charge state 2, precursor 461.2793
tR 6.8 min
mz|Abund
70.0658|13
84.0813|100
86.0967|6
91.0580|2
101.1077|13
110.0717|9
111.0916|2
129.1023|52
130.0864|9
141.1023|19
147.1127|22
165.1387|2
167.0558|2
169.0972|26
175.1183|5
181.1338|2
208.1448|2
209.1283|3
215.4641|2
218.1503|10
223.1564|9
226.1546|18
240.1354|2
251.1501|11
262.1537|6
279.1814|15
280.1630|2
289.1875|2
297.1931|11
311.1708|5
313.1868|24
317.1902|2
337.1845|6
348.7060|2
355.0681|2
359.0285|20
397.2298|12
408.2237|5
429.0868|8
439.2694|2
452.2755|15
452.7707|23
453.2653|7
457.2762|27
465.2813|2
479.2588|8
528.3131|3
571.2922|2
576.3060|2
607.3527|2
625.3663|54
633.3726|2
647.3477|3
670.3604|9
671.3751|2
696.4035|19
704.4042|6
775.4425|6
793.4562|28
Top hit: KPAPAPAAAK
Conf.: almost certain, 99%
Modified residues: none; Formula: C42H72N12O11; Calculated mass: 920.5444 Da; Bonds covered: 8 of 9; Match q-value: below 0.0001; Source protein: Large ribosomal subunit protein uL23 N-terminal domain-containing protein (100119686, A0A7M7M2D1); Residues: 47-56; Protein's organism: Nasonia vitripennis; Precursor neutral mass: 920.544 Da
Annotation:
147.1127 y1
218.1503 y2
289.1875 y3
457.2762 y5
528.3131 y6
625.3663 y7
313.1868 y7(2+)
696.4035 y8
348.7060 y8(2+)
793.4562 y9
397.2298 y9(2+)
226.1546 b2
297.1931 b3
465.2813 b5
633.3726 b7
317.1902 b7(2+)
704.4042 b8
775.4425 b9
129.1023 y1-H2O
130.0864 y1-NH3
208.1448 b2-H2O
209.1283 b2-NH3
279.1814 b3-H2O
280.1630 b3-NH3
101.1077 a1
452.2755 p-H2O(2+)
452.7707 p-NH3(2+)
141.1023 PA-CO internal
169.0972 PA internal
240.1354 APA internal
311.1708 APAA internal
337.1845 PAPA internal
408.2237 PAPAA internal
479.2588 PAPAAA internal
70.0658 imm P
84.0813 imm K-NH3

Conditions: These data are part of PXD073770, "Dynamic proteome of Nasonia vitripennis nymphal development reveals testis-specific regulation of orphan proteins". Organism: Nasonia vitripennis. Enzyme used for proteolysis: trypsin. The experiment used Q Exactive HF as its mass spectrometer.